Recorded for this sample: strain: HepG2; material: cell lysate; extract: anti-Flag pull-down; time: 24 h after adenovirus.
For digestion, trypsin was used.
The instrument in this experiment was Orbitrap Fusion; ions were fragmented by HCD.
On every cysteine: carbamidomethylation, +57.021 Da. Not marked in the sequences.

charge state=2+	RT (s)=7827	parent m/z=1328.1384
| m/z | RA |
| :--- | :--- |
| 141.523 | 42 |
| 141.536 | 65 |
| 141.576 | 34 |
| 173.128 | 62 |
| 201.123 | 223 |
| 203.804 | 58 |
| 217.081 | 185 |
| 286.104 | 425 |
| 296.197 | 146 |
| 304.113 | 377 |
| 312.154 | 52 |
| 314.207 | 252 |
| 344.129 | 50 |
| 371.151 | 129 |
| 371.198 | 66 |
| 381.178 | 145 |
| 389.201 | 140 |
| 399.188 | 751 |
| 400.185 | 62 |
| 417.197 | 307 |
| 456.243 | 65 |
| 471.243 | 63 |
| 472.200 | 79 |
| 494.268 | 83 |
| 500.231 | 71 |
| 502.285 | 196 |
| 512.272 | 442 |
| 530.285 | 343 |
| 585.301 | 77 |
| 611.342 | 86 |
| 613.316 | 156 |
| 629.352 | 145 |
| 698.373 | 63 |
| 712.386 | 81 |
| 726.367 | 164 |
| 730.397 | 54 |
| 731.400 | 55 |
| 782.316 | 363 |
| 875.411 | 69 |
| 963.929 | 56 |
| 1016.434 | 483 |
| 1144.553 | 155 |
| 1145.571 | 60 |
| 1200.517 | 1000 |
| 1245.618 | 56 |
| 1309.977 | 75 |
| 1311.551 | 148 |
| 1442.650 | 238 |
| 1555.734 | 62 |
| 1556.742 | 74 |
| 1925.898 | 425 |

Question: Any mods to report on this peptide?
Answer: No.

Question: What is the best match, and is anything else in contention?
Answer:
* SESLLVTPSADILEPSPHPDMLCF (prob. 99%)

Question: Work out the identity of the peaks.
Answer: y6 (782.316), y8 +PH (1016.434), y10 +PS (1200.517), y12 +LE (1442.650), y13 +I (1555.734), y17 (1925.898), b2 +SE (217.081), b3 +S (304.113), b4 +L (417.197), b5 +L (530.285), b6 +V (629.352), b7 +T (730.397), b23++ (1245.618), y11-H2O (1311.551), b3-H2O (286.104), b4-H2O (399.188), b5-H2O (512.272), b6-H2O (611.342), b7-H2O (712.386), a4 (389.201), a5 (502.285), int SL-CO (173.128), int SL (201.123), int SLL-H2O (296.197), int SLL (314.207), int PDM (344.129), int DILE (471.243), y13 M+1 (1556.742)

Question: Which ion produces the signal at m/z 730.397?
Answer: At m/z 730.397: b7, corresponding to the first 7 residues (SESLLVT), charge 1+.

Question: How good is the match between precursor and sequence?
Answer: The expected m/z is 1328.1377, making the error +0.5 ppm.